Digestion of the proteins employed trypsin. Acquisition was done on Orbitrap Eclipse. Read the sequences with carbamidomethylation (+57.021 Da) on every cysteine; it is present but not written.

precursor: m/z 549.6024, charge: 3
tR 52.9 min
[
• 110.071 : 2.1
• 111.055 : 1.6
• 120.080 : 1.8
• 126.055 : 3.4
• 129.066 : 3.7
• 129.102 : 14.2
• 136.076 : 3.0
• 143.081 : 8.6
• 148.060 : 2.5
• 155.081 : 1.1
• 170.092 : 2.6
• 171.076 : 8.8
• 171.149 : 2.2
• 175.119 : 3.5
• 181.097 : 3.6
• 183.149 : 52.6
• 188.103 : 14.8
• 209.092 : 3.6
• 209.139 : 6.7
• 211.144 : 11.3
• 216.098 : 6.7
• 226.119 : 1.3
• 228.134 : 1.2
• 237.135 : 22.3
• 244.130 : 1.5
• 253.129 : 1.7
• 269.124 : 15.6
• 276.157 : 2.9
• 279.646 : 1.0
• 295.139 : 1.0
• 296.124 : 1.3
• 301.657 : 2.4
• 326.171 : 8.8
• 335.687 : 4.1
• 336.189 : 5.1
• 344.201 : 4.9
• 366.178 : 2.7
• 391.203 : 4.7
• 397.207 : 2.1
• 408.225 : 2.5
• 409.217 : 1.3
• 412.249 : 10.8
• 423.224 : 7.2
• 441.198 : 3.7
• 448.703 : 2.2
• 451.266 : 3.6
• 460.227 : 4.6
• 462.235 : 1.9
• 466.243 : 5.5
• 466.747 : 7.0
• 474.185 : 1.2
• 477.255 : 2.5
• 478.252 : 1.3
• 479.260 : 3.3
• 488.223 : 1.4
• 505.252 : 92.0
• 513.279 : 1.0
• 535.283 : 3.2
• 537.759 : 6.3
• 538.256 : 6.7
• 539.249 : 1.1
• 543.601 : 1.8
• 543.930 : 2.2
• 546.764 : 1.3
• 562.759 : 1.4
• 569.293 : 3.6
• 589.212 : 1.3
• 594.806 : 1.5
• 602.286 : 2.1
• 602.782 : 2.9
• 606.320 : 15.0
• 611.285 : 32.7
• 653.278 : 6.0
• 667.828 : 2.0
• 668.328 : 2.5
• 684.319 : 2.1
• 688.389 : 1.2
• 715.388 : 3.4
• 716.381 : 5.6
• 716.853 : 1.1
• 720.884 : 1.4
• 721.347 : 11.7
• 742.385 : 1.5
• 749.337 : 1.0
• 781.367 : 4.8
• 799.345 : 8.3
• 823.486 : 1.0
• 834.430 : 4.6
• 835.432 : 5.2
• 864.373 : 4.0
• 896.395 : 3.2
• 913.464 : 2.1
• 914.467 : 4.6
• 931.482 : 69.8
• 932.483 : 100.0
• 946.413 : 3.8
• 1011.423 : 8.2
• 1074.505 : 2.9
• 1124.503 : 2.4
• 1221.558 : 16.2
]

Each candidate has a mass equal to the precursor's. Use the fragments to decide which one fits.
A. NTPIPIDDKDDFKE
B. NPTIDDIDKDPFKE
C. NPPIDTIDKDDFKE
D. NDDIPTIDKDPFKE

Answer: A
The counts of b and y ions that match are 15 for A, 6 for B, 9 for C and 3 for D.

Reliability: 99%
Fragment matches: 148.060 (y1), 276.157 (y2), 423.224 (y3), 538.256 (y4), 653.278 (y5), 781.367 (y6), 896.395 (y7), 448.703 (y7^2), 1011.423 (y8), 1124.503 (y9), 562.759 (y9^2), 1221.558 (y10), 611.285 (y10^2), 667.828 (y11^2), 216.098 (b2), 602.286 (y10-H2O^2), 295.139 (b3-H2O), 296.124 (b3-NH3), 408.225 (b4-H2O), 546.764 (b10-NH3^2), 188.103 (a2), 543.601 (precursor-H2O^3), 543.930 (precursor-NH3^3), 120.080 (imm(F)), 668.328 (y11^2 M+1)